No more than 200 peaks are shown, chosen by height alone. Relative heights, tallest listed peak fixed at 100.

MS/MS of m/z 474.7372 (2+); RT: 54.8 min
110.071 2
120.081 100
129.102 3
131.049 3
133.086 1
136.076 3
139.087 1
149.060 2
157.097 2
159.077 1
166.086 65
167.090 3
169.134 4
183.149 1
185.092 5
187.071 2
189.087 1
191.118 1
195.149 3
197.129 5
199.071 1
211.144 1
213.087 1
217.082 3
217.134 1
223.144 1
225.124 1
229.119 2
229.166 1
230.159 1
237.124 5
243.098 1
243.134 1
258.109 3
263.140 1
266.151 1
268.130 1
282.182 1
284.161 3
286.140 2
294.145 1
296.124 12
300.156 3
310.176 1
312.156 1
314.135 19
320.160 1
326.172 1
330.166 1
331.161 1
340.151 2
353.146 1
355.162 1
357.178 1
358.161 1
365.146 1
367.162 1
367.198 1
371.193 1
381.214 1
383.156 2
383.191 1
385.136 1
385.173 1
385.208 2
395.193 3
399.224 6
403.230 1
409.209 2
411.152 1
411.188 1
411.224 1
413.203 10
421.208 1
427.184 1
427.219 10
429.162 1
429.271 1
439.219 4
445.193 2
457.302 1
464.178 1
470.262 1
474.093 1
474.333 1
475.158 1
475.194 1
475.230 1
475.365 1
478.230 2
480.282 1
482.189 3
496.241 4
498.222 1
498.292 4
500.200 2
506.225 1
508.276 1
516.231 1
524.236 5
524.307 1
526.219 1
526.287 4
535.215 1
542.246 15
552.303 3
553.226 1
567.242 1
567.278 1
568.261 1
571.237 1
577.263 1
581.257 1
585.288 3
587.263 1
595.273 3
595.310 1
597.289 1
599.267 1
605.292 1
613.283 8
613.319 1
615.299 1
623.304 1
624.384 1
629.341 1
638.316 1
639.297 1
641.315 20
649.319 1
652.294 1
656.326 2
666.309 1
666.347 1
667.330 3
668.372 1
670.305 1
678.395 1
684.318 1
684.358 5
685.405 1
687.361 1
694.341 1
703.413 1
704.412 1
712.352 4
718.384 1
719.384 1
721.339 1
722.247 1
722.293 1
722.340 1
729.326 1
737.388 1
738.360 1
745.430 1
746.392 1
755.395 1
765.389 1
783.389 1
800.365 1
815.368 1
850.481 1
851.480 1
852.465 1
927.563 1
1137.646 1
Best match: VPSEIDAAF
Match confidence: 0.99
Modifications: none
Theoretical neutral mass: 947.4600 Da
Matched intensity: 74%
Protein match: Stromelysin-3 (MMP11, P24347)
Taxon: Homo sapiens
Observed mass: 947.460 Da
Order taken from the database: V1-P2
Peak identities:
y1	166.086
y2	237.124
b2	197.129
b3	284.161
b4	413.203
b5	526.287
b6	641.315
b7	712.352
b8	783.389
b3-H2O	266.151
b4-H2O	395.193
b5-H2O	508.276
b6-H2O	623.304
b7-H2O	694.341
a2	169.134
a4	385.208
a5	498.292
a6	613.319
a7	684.358
a8	755.395
int(PS-CO)	157.097
int(DA-CO)	159.077
int(PS)	185.092
int(DA)	187.071
int(SE-CO)	189.087
int(SE-H2O)	199.071
int(SE)	217.082
int(EI-H2O)	225.124
int(ID)	229.119
int(EI)	243.134
int(DAA)	258.109
int(PSE-H2O)	296.124
int(IDA)	300.156
int(SEI-H2O)	312.156
int(PSE)	314.135
int(SEI)	330.166
int(EID-H2O)	340.151
int(EID)	358.161
int(IDAA)	371.193
int(PSEI)	427.219
int(SEID)	445.193
int(PSEID)	542.246
int(PSEIDA)	613.283
immonium F	120.081
y1 M+1	167.090

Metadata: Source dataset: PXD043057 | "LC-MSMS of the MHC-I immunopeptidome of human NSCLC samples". Sample origin: Homo sapiens. The sample: material: lung tumor tissue; clinical group: non-small cell lung carcinoma; extract: MHC class I immunoprecipitation (W6/32), eluted peptides. No protease step here; the peptides were measured undigested. Mass spectrometer: orbitrap.